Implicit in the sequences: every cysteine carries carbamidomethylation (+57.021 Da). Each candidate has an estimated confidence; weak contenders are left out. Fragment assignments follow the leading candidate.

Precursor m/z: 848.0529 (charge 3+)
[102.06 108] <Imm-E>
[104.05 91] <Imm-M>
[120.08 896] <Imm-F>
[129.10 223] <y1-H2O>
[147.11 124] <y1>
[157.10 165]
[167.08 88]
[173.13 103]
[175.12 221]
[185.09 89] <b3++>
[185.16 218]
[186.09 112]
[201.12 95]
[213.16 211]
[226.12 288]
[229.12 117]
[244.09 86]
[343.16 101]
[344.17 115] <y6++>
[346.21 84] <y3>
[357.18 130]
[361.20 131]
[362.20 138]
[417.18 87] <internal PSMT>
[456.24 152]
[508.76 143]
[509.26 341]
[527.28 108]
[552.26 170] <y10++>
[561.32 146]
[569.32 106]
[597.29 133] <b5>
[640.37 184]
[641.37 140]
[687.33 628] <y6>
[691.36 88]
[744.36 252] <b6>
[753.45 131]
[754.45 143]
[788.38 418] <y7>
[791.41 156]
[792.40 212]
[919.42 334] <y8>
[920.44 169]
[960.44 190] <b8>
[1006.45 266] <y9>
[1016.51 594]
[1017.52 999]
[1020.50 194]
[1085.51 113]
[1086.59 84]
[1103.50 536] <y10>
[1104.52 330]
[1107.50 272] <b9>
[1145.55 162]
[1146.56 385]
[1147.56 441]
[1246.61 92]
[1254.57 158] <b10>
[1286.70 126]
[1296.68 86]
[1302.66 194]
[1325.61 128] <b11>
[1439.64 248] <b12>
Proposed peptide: [Gln->pyro-Glu]-QKEDLFSEFFANPSMTPEDAQK (prob. 99%)
Elemental formula: C113H164N26O39S | Calculated mass: 2541.1370 Da | Matched intensity: 40% | Bond coverage: 14 of 21 | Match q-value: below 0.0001 | Precursor neutral mass: 2541.137 Da | Stretches of unproven order: Q1-E3, D4-L5, S7-E8, P17-D19, A20-Q21
Further peaks fit a co-eluting peptide: VLDGAIALLDANAGVEPQTETVWR [z=3] - y1 (175.12), b2 (213.16), y2 (361.20), b5 (456.24), y4 (561.32), b8 (753.45), y6 (791.41), y8 (1016.51), y9 (1145.55)

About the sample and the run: Cleavage enzyme: trypsin. Instrument and fragmentation method: Orbitrap Exploris 480, HCD.